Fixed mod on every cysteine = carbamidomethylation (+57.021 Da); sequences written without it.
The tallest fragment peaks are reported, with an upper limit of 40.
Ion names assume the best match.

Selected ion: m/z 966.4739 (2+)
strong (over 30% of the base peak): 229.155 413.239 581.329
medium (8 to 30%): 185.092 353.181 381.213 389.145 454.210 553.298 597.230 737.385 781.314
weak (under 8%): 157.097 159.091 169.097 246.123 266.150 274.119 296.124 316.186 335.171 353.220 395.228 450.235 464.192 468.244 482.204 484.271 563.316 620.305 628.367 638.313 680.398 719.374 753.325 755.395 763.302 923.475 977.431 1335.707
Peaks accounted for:
157.097  internal PS-CO
159.091  imm W
169.097  internal PA
185.092  internal PS
229.155  y2
246.123  internal SW-CO
266.150  internal PAP
274.119  internal SW
296.124  b3
316.186  y3
353.181  internal PAPS
381.213  internal PSPV
389.145  internal SWD
395.228  y4-H2O
413.239  y4
450.235  internal PAPSP
454.210  a4
464.192  b4-H2O
468.244  internal PSPVS
482.204  b4
563.316  y6-H2O
581.329  y6
597.230  b5
680.398  y7
763.302  b7-H2O
781.314  b7
977.431  b9
1335.707  y14
Top candidate: [-17.0265]-QPSWDPSPVSSTVPAPSPL (99%)
Mods: cyclisation to pyroglutamate on the N-terminus | Formula: C88H130N20O29 | Calculated mass: 1930.9313 Da | Matched intensity: 88% | Species: Homo sapiens | Order not fixed by the main ion series: Q1-S3, P6-S7, P8-V9, S10-T12, P14-A15, P18-L19

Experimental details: Organism(s): Homo sapiens. MS/MS fragmentation: HCD.